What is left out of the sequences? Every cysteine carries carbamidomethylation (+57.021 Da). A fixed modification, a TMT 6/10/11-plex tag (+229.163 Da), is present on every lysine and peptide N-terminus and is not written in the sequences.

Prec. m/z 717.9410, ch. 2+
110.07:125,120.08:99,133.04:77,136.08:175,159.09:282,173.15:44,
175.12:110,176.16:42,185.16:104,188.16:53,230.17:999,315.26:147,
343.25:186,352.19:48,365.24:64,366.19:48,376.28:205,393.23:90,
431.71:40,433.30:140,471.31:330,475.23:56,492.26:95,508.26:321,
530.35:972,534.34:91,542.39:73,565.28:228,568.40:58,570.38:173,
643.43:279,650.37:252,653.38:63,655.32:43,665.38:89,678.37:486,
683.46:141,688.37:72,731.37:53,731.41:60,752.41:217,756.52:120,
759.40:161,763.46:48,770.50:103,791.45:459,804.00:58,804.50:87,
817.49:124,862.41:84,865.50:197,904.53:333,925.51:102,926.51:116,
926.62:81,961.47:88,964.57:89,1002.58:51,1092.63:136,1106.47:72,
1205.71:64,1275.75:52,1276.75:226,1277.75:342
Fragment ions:
tag ion 230.17
a1 315.26
b1 343.25
y1 376.28
y2 433.30
b2 471.31
y3 534.34
a3 542.39
b3 570.38
y4 665.38
b4 683.46
y5 752.41
b5 770.50
y6 865.50
y7 964.57
b7 1002.58
y8 1092.63
Peptide call: IQVLSMTGK 0.99
Molecular formula: C58[13C]8H117N13[15N]2O17S
Calculated mass: 1433.8682 Da
Precursor mass error: -0.5 ppm
Matched intensity: 32%
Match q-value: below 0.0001
Apparently also in the isolation window: IQCGAWVCYQYPGYR, 3+, precursor 717.34. Ions: y1 175.12, y4 492.26, y5 655.32, b4 688.37, b5 759.40, y8 1106.47

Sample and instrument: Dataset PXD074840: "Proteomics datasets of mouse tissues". The sample is from Mus musculus. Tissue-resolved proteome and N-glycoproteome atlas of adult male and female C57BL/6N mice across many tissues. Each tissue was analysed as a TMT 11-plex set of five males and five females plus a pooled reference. Recorded for this sample: strain: C57BL/6N; sex: male and female mixed in TMT set. The peptides come from proteins digested with trypsin. Fragmentation was carried out by HCD, with Orbitrap Exploris 240 as the instrument.